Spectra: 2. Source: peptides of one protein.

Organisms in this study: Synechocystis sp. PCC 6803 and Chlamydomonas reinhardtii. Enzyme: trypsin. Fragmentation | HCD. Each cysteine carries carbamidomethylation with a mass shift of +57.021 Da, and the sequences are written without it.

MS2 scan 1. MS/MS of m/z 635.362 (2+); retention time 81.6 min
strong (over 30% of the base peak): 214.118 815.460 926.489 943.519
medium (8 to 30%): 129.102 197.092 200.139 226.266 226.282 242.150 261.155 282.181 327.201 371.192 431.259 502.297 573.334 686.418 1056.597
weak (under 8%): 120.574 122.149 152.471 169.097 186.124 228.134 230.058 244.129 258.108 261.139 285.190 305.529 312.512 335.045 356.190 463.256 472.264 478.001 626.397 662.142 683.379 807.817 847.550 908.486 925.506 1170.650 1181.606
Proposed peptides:
- VNIQELAAGLNK [high]
Assignments: 129.102 is y1-H2O | 186.124 is a2 | 197.092 is b2-NH3 | 200.139 is NI-CO internal | 214.118 is b2 | 228.134 is NI internal | 242.150 is IQ internal | 244.129 is y2-NH3 | 258.108 is QE internal | 261.155 is y2 | 327.201 is b3 | 356.190 is NIQ internal | 371.192 is IQE internal | 431.259 is y4 | 463.256 is y9-H2O++ | 472.264 is y9++ | 502.297 is y5 | 573.334 is y6 | 686.418 is y7 | 815.460 is y8 | 925.506 is y9-H2O | 926.489 is y9-NH3 | 943.519 is y9 | 1056.597 is y10 | 1170.650 is y11

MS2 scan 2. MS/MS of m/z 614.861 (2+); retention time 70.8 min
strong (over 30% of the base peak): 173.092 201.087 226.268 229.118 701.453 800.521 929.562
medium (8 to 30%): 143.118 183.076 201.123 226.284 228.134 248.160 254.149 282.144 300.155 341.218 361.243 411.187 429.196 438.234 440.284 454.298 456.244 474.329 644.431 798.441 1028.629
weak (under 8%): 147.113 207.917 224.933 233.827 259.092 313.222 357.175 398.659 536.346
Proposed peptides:
- EAVEVGAVIITK [high]
Assignments: 147.113 is y1 | 173.092 is a2 | 183.076 is b2-H2O | 201.087 is b2 | 201.123 is VE-CO internal | 228.134 is VGA internal | 229.118 is VE internal | 248.160 is y2 | 282.144 is b3-H2O | 300.155 is b3 | 341.218 is GAVI internal | 357.175 is EVGA internal | 361.243 is y3 | 411.187 is b4-H2O | 429.196 is b4 | 474.329 is y4 | 644.431 is y6 | 701.453 is y7 | 800.521 is y8 | 929.562 is y9 | 1028.629 is y10

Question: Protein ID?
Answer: Signal recognition particle 54 kDa protein (CHLRE_13g569200v5, A8HS79, Chlamydomonas reinhardtii).

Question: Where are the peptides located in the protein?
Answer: VNIQELAAGLNK (60-71), EAVEVGAVIITK (242-253).

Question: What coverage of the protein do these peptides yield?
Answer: 24 of 503 residues covered (5%).